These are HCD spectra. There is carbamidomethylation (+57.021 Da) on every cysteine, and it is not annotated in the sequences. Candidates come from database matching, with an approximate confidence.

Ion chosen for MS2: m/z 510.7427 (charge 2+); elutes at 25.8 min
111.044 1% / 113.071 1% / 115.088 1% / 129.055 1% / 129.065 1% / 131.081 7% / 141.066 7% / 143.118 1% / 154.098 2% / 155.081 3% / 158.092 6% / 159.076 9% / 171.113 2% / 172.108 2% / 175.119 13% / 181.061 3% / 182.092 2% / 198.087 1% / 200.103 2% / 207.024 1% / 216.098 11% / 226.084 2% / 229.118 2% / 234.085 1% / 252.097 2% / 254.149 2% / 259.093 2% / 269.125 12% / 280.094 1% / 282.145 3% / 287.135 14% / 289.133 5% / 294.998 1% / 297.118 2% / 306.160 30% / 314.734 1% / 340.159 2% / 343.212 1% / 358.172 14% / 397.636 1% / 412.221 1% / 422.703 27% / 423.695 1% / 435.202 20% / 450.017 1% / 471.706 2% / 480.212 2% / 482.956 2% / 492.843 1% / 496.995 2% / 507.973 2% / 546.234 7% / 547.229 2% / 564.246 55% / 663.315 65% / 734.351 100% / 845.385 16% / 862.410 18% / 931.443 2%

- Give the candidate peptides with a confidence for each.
  ASQAVEEMR
Confidence: 99%

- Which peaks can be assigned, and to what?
  a2 (131.081), b2-H2O (141.066), int. AV-CO (143.118), y1-NH3 (158.092), b2 (159.076), int. AV (171.113), int. QA-CO (172.108), y1 (175.119), int. SQ-H2O (198.087), int. QA (200.103), int. SQ (216.098), int. VE (229.118), int. EE (259.093), b3-H2O (269.125), b3 (287.135), y2-NH3 (289.133), y2 (306.160), b4-H2O (340.159), b4 (358.172), y7-H2O++ (422.703), y3 (435.202), y4-H2O (546.234), y4 (564.246), y5 (663.315), y6 (734.351), y7-NH3 (845.385), y7 (862.410)

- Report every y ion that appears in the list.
  y1, y2, y3, y4, y5, y6 and y7.